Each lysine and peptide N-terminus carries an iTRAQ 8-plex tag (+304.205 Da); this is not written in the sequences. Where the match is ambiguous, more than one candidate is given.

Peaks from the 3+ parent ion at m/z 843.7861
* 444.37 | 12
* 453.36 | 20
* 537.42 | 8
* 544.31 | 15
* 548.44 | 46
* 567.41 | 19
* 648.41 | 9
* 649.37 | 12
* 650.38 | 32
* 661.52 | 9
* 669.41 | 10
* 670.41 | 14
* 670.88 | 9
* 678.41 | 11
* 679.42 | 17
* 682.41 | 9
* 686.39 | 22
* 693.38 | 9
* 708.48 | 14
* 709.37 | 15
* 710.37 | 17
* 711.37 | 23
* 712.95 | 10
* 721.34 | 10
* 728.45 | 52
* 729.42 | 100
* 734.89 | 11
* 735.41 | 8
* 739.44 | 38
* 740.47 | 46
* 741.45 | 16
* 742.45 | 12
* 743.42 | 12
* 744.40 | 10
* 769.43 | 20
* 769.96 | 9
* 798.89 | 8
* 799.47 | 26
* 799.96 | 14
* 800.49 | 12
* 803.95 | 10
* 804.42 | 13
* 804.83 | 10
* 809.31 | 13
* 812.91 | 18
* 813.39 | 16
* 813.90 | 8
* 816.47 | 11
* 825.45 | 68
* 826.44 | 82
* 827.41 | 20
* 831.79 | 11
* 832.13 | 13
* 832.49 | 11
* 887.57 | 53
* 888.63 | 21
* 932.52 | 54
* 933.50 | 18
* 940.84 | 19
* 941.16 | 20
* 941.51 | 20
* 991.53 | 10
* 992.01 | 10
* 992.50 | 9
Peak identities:
548.44,y2
661.52,y3
670.41,b3 or b9++
734.89,b10++
769.43,b4
799.47,y12++
887.57,y5
888.63,y5 M+1
932.52,b5
933.50,b5 M+1
991.53,b15++
Call: AMYVYPPNVESSPELPK (prob. 70%)
Precursor neutral mass: 2528.336 Da

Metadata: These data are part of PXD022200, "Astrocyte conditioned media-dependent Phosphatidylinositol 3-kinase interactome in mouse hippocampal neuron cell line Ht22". Taxon: Mus musculus. Experimental condition: strain: Ht22; material: cells; extract: PI3K p85 immunoprecipitate; mixed channels: astrocyte conditioned media x3, cell-free media x3, blocking-peptide negative control. Digestion of the proteins employed trypsin. Acquired on Orbitrap Fusion with CID. Fragment tolerance: 0.5 m/z.